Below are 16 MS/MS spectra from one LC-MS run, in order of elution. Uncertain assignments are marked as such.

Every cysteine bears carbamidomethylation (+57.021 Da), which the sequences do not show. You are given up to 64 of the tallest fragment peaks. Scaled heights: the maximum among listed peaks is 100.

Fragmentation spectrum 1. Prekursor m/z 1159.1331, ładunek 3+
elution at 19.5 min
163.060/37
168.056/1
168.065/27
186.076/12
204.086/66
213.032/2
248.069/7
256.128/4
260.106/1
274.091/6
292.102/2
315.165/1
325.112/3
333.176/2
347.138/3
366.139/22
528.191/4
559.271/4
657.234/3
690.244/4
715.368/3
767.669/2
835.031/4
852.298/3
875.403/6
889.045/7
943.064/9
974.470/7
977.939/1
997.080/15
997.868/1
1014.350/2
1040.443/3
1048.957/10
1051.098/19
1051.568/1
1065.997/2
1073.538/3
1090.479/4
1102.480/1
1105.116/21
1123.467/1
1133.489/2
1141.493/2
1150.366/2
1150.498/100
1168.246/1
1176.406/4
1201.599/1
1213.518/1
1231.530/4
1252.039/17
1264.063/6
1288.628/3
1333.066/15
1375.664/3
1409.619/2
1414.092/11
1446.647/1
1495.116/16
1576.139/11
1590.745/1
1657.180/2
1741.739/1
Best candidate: SCVCTNSSQVVCRPEEGK with an N-glycan of about 1378 Da, composition not settled (90%)
Fragment annotation: HexNAc-2H2O oxonium at 168.065; HexNAc-H2O oxonium at 186.076; HexNAc oxonium at 204.086; b2 at 248.069; int CV at 260.106; y3-H2O at 315.165; y3 at 333.176; b3 at 347.138; HexHexNAc oxonium at 366.139; Hex2HexNAc oxonium at 528.191; y5 at 559.271; y6 at 715.368; Y2+++ at 835.031; y7 at 875.403; Y3+++ at 889.045; Y4+++ at 943.064; y8 at 974.470; Y5+++ at 997.080; Y0++ at 1048.957; y9 at 1073.538; Y1++ at 1150.498; y10 at 1201.599; Y2++ at 1252.039; y11 at 1288.628; Y3++ at 1333.066; y12 at 1375.664; Y4++ at 1414.092; Y5++ at 1495.116; y14 at 1590.745

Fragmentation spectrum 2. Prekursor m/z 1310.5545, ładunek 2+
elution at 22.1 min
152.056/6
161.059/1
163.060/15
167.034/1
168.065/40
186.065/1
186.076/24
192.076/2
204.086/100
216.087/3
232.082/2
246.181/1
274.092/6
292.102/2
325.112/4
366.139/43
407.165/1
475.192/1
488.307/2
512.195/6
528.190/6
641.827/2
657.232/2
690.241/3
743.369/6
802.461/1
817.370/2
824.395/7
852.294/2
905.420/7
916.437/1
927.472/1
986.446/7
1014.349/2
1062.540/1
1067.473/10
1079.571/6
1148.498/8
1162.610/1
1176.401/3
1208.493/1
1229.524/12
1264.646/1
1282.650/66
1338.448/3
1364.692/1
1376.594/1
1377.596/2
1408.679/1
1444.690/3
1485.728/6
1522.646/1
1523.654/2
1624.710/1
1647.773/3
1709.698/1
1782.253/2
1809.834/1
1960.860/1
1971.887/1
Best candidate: YNNTVEIVK, glycosylated (about 1541 Da of glycan, composition uncertain) (90%)
Fragment annotation: HexNAc-2H2O oxonium at 168.065; HexNAc-H2O oxonium at 186.076; HexNAc oxonium at 204.086; y2 at 246.181; HexHexNAc oxonium at 366.139; b4-H2O at 475.192; y4 at 488.307; Hex2HexNAc oxonium at 528.190; Y1++ at 641.827; Y2++ at 743.369; y7 at 802.461; b7-NH3 at 817.370; Y3++ at 824.395; Y4++ at 905.420; b8-NH3 at 916.437; Y5++ at 986.446; Y0 at 1079.571; Y1 at 1282.650; Y2 at 1485.728; Y3 at 1647.773; Y4 at 1809.834; Y5 at 1971.887

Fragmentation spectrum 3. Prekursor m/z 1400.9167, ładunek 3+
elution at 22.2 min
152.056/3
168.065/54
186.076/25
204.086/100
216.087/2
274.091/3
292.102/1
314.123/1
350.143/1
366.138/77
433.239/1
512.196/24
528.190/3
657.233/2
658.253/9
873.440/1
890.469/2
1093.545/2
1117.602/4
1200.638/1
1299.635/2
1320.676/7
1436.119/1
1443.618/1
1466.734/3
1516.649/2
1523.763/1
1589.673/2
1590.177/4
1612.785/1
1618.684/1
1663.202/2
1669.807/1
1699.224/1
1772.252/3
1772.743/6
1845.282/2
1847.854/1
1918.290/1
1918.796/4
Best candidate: VQPFNVTQGK plus an N-glycan near 3082 Da; its composition is open, taking the precursor as the M+1 isotope peak (90%)
Fragment annotation: HexNAc-2H2O oxonium at 168.065; HexNAc-H2O oxonium at 186.076; HexNAc oxonium at 204.086; NeuAc-H2O oxonium at 274.091; NeuAc oxonium at 292.102; HexHexNAc oxonium at 366.138; y4 at 433.239; HexHexNAcFuc oxonium at 512.196; Hex2HexNAc oxonium at 528.190; HexHexNAcNeuAc oxonium at 657.233; y8-NH3 at 873.440; y8 at 890.469; Y0 at 1117.602; Y1 at 1320.676; Y1+Fuc at 1466.734; Y2 at 1523.763; Y2+Fuc at 1669.807; Y4 at 1847.854

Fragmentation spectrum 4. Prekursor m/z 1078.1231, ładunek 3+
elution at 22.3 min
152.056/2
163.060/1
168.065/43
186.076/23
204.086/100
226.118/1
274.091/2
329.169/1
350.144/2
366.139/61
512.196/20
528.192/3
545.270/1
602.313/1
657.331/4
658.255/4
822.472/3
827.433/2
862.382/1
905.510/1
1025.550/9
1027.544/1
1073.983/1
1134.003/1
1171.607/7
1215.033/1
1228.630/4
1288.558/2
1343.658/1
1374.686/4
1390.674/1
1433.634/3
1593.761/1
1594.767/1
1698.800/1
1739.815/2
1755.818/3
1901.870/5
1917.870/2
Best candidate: unknown

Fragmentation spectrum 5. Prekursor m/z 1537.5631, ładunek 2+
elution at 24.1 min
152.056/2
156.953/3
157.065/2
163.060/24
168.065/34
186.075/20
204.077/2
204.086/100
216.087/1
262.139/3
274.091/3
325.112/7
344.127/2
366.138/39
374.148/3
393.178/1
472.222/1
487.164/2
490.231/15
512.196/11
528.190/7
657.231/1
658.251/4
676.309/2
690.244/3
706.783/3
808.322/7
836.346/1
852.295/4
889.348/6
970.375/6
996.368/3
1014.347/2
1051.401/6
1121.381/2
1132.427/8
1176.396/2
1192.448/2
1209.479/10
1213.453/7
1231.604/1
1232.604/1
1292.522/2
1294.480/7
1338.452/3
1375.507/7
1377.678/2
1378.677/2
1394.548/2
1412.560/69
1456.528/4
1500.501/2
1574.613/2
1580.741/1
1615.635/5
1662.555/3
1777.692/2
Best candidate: VNCCWPMDK carrying about 1865 Da of N-glycan of unsettled composition (90%)
Fragment annotation: HexNAc-2H2O oxonium at 168.065; HexNAc-H2O oxonium at 186.075; HexNAc oxonium at 204.086; y2 at 262.139; int PMD at 344.127; HexHexNAc oxonium at 366.138; b3 at 374.148; y3 at 393.178; y4-H2O at 472.222; y4 at 490.231; Hex2HexNAc oxonium at 528.190; y5 at 676.309; Y1++ at 706.783; Y2++ at 808.322; y6 at 836.346; Y3++ at 889.348; Y4++ at 970.375; y7 at 996.368; Y5++ at 1051.401; Y0 at 1209.479; Y1 at 1412.560; Y2 at 1615.635; Y3 at 1777.692

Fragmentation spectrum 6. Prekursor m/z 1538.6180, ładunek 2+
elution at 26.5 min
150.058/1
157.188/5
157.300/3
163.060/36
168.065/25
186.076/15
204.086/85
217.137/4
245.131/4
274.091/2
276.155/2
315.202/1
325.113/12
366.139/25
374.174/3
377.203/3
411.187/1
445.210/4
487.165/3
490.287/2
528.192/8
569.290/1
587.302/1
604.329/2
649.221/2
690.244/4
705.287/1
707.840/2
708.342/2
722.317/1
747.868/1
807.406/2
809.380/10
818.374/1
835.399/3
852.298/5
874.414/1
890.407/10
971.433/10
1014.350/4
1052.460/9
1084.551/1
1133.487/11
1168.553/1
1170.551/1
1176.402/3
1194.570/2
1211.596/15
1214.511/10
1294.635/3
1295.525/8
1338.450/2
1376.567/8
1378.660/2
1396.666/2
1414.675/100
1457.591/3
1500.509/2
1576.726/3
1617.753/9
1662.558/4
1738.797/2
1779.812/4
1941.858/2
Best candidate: MLEAYN(+1864.63)LTEK (90%)
Share of listed intensity explained: 70% | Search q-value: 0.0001
Fragment annotation: HexNAc-2H2O oxonium at 168.065; HexNAc-H2O oxonium at 186.076; HexNAc oxonium at 204.086; a2 at 217.137; b2 at 245.131; y2 at 276.155; HexHexNAc oxonium at 366.139; b3 at 374.174; y3 at 377.203; b4 at 445.210; y4 at 490.287; Hex2HexNAc oxonium at 528.192; y5-NH3 at 587.302; y5 at 604.329; b6-NH3 at 705.287; Y1++ at 707.840; Y1++ isotope at 708.342; b6 at 722.317; a7 at 807.406; Y2++ at 809.380; b7-NH3 at 818.374; b7 at 835.399; Y3++ at 890.407; Y4++ at 971.433; Y5++ at 1052.460; Y0 at 1211.596; Y1 at 1414.675; Y2 at 1617.753; Y3 at 1779.812; Y4 at 1941.858

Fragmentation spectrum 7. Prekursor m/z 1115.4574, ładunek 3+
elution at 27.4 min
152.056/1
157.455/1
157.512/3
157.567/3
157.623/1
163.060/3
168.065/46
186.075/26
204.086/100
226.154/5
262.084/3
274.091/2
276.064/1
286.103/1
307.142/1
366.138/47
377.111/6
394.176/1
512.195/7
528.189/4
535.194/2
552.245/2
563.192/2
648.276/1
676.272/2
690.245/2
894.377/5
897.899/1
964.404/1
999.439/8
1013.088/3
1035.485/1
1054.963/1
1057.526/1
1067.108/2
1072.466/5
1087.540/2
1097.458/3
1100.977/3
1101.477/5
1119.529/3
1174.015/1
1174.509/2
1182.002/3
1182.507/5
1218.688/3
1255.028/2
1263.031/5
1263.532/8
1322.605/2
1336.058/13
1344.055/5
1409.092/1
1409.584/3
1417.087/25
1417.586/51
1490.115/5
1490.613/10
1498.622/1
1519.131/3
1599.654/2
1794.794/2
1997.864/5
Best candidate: TCDWLPKPNMSASCK with an N-glycan of about 1550 Da, composition not settled (90%)
Fragment annotation: HexNAc-2H2O oxonium at 168.065; HexNAc-H2O oxonium at 186.075; HexNAc oxonium at 204.086; int PK at 226.154; b2 at 262.084; int CD at 276.064; y2 at 307.142; HexHexNAc oxonium at 366.138; b3 at 377.111; y3 at 394.176; HexHexNAcFuc oxonium at 512.195; Hex2HexNAc oxonium at 528.189; a4 at 535.194; y5 at 552.245; b4 at 563.192; a5 at 648.276; b5 at 676.272; y8 at 894.377; Y0++ at 897.899; Y1++ at 999.439; Y1+Fuc++ at 1072.466; Y2++ at 1100.977; Y2++ isotope at 1101.477; y10 at 1119.529; Y2+Fuc++ at 1174.015; Y2+Fuc++ isotope at 1174.509; Y3++ at 1182.002; Y3++ isotope at 1182.507; Y4++ at 1263.031; Y4++ isotope at 1263.532; Y5++ at 1344.055; Y0 at 1794.794; Y1 at 1997.864

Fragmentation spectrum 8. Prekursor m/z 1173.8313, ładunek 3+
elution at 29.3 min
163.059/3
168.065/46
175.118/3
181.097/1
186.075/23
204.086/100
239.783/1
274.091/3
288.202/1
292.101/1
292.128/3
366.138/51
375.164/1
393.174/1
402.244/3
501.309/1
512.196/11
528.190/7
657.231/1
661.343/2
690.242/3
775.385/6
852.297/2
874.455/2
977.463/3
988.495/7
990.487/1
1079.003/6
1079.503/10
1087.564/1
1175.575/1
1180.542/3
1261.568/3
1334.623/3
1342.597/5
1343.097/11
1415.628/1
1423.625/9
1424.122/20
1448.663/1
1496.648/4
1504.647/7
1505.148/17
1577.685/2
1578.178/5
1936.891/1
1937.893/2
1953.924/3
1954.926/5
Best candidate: YQTLNCSVNVNCVNIR with an N-glycan of about 1566 Da, composition not settled (90%)
Fragment annotation: HexNAc-2H2O oxonium at 168.065; y1 at 175.118; HexNAc-H2O oxonium at 186.075; HexNAc oxonium at 204.086; y2 at 288.202; b2 at 292.128; HexHexNAc oxonium at 366.138; b3-H2O at 375.164; b3 at 393.174; y3 at 402.244; y4 at 501.309; HexHexNAcFuc oxonium at 512.196; Hex2HexNAc oxonium at 528.190; y5 at 661.343; y6 at 775.385; y7 at 874.455; Y0++ at 977.463; y8 at 988.495; Y1++ at 1079.003; Y1++ isotope at 1079.503; y9 at 1087.564; Y2++ at 1180.542; Y3++ at 1261.568; y11 at 1334.623; Y4++ at 1342.597; Y4++ isotope at 1343.097; Y5++ at 1423.625; Y5++ isotope at 1424.122; y12 at 1448.663; Y0 at 1953.924; Y0 isotope at 1954.926

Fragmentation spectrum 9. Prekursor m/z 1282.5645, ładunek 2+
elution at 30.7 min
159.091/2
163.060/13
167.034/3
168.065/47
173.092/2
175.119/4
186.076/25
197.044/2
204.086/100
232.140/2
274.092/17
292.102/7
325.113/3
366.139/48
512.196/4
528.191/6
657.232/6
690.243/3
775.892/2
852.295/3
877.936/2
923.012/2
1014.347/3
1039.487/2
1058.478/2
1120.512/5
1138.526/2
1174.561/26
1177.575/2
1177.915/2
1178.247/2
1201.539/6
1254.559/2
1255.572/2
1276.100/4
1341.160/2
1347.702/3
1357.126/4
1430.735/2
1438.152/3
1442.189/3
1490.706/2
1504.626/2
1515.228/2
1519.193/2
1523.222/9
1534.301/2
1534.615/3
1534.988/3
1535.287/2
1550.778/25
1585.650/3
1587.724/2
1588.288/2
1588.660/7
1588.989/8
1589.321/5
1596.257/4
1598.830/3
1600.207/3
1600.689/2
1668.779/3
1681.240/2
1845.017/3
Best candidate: no peptide assigned

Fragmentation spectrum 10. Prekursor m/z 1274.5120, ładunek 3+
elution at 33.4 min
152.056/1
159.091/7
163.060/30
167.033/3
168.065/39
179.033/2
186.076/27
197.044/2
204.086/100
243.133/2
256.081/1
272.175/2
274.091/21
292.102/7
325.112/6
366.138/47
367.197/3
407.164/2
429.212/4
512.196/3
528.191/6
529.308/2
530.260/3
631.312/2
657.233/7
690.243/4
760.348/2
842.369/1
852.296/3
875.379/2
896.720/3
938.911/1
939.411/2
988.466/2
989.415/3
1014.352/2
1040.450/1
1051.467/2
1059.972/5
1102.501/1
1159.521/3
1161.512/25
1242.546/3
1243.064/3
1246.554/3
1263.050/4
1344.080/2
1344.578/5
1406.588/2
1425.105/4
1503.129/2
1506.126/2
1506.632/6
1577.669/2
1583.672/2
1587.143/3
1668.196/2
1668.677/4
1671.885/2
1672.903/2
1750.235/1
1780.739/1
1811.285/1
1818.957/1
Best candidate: LEWLGNCSGLNDETYGYK, glycosylated (about 1703 Da of glycan, composition uncertain) (90%)
Fragment annotation: immonium W at 159.091; HexNAc-2H2O oxonium at 168.065; HexNAc-H2O oxonium at 186.076; HexNAc oxonium at 204.086; b2 at 243.133; HexHexNAc oxonium at 366.138; y3 at 367.197; b3 at 429.212; Hex2HexNAc oxonium at 528.191; y4 at 530.260; y5 at 631.312; y6 at 760.348; Y2+++ at 842.369; y7 at 875.379; y16++ at 938.911; y16++ isotope at 939.411; y8 at 989.415; Y0++ at 1059.972; y9 at 1102.501; y10 at 1159.521; Y1++ at 1161.512; y11 at 1246.554; Y2++ at 1263.050; Y3++ at 1344.080; Y3++ isotope at 1344.578; y12 at 1406.588; Y4++ at 1425.105; Y5++ at 1506.126; Y5++ isotope at 1506.632

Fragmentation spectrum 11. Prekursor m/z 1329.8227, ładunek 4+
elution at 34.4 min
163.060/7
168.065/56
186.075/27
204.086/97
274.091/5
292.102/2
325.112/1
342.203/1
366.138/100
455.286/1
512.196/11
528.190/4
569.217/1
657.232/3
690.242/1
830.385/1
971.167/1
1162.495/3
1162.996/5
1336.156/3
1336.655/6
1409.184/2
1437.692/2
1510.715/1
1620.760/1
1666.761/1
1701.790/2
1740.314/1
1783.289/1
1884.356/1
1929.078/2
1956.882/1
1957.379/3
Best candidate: unknown

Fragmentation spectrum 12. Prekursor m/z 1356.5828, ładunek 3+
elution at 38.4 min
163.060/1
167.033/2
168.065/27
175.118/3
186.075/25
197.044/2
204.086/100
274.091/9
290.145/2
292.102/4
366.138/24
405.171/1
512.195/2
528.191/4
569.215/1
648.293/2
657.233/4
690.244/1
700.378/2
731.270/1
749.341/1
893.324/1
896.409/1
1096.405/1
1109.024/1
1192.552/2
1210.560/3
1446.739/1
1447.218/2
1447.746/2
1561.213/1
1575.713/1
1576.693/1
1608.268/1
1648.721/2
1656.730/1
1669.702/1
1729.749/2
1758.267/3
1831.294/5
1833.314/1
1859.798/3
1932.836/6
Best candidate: SLGSGGSVSQLFSNFTGSVDDR, glycosylated (about 1851 Da of glycan, composition uncertain) (90%)
Fragment annotation: HexNAc-2H2O oxonium at 168.065; y1 at 175.118; HexNAc-H2O oxonium at 186.075; HexNAc oxonium at 204.086; y2 at 290.145; HexHexNAc oxonium at 366.138; y3 at 405.171; HexHexNAcFuc oxonium at 512.195; Hex2HexNAc oxonium at 528.191; y6 at 648.293; y7 at 749.341; y8 at 896.409; Y0++ at 1109.024; Y1++ at 1210.560

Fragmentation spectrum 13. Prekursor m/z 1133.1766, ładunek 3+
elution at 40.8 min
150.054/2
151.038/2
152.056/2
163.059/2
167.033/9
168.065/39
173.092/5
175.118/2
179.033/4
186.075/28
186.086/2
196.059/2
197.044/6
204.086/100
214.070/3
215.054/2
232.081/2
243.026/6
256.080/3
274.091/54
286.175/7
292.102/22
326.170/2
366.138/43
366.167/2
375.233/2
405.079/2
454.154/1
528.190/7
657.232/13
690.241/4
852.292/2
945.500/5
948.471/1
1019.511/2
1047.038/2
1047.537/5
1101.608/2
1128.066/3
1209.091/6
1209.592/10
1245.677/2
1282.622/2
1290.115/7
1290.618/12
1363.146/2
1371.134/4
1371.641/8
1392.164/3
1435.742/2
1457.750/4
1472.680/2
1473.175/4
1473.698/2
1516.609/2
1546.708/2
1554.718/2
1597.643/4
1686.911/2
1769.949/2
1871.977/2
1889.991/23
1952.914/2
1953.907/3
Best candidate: TALFPDLLAQGN(+1710.60)ASLR (90%)
Share of listed intensity explained: 78% | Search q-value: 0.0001
Fragment annotation: HexNAc-2H2O oxonium at 168.065; b2 at 173.092; y1 at 175.118; HexNAc-H2O oxonium at 186.075; int QG at 186.086; HexNAc oxonium at 204.086; NeuAc-H2O oxonium at 274.091; b3 at 286.175; NeuAc oxonium at 292.102; int PDL at 326.170; HexHexNAc oxonium at 366.138; y3 at 375.233; Hex2HexNAc oxonium at 528.190; HexHexNAcNeuAc oxonium at 657.232; Y1++ at 945.500; Y2++ at 1047.038; Y2++ isotope at 1047.537; Y3++ at 1128.066; Y4++ at 1209.091; Y4++ isotope at 1209.592; Y5++ at 1290.115; Y5++ isotope at 1290.618; Y0 at 1686.911; Y1 at 1889.991

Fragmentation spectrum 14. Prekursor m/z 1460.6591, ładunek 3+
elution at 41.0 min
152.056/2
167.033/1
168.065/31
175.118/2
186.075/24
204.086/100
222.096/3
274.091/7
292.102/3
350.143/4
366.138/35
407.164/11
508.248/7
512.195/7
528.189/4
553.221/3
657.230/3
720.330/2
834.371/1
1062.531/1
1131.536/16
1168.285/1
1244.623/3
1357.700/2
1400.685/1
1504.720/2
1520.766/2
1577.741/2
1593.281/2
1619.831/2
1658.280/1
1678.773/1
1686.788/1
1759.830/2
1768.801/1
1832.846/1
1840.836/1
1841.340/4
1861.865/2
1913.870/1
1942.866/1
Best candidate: unidentified

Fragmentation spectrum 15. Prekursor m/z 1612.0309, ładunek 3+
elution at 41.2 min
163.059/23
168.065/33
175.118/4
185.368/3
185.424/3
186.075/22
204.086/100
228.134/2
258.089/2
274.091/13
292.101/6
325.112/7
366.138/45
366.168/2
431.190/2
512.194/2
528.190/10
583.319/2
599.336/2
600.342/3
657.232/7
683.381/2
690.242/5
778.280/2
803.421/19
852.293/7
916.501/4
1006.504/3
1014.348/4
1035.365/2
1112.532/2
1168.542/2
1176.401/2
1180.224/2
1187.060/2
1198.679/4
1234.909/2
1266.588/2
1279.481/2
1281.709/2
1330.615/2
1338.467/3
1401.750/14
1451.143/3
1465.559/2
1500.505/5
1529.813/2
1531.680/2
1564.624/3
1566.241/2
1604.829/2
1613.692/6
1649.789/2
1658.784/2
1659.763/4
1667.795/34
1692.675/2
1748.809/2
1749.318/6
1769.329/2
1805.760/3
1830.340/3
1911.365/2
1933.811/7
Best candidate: NIDCMSGPCPFGEVQLQPSTSLLPTLNR with an N-glycan of about 1703 Da, composition not settled (90%)
Fragment annotation: HexNAc-2H2O oxonium at 168.065; y1 at 175.118; HexNAc-H2O oxonium at 186.075; HexNAc oxonium at 204.086; b2 at 228.134; int PC at 258.089; HexHexNAc oxonium at 366.138; int PFGE at 431.190; Hex2HexNAc oxonium at 528.190; y5-NH3 at 583.319; int PSTSLL at 599.336; y5 at 600.342; b7 at 778.280; b9 at 1035.365; y11 at 1198.679; b11 at 1279.481; b13 at 1465.559; b14 at 1564.624; Y0++ at 1566.241; Y1++ at 1667.795; b15 at 1692.675; Y2++ at 1769.329; b16 at 1805.760; b17 at 1933.811

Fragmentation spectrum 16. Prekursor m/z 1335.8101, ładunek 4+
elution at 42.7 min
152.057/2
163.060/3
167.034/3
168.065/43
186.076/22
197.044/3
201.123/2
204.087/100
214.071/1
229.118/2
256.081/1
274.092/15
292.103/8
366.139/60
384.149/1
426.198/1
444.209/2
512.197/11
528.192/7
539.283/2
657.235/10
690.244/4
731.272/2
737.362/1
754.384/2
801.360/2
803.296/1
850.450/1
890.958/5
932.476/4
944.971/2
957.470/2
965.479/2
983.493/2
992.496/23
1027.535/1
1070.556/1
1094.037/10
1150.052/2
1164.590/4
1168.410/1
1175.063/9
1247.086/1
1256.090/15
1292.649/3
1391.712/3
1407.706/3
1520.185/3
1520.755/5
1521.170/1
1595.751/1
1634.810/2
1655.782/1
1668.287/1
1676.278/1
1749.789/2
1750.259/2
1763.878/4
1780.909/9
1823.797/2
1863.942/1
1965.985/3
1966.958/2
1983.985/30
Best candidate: DLQSLEDILHQVENK with an N-glycan of about 3559 Da, composition not settled (90%)
Fragment annotation: HexNAc-2H2O oxonium at 168.065; HexNAc-H2O oxonium at 186.076; a2 at 201.123; HexNAc oxonium at 204.087; b2 at 229.118; NeuAc-H2O oxonium at 274.092; NeuAc oxonium at 292.103; HexHexNAc oxonium at 366.139; b4-H2O at 426.198; b4 at 444.209; HexHexNAcFuc oxonium at 512.197; Hex2HexNAc oxonium at 528.192; b5-H2O at 539.283; HexHexNAcNeuAc oxonium at 657.235; y6-NH3 at 737.362; y6 at 754.384; b7 at 801.360; y7-NH3 at 850.450; Y0++ at 890.958; Y1++ at 992.496; b9 at 1027.535; Y2++ at 1094.037; b10 at 1164.590; Y3++ at 1175.063; Y4++ at 1256.090; b11 at 1292.649; b12 at 1391.712; y12-NH3 at 1407.706; b13 at 1520.755; b14 at 1634.810; Y0 at 1780.909; Y1 at 1983.985

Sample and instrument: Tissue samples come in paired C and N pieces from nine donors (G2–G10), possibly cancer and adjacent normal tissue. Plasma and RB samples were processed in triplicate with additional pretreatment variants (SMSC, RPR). Proteolysis: trypsin. Fragmentation = HCD.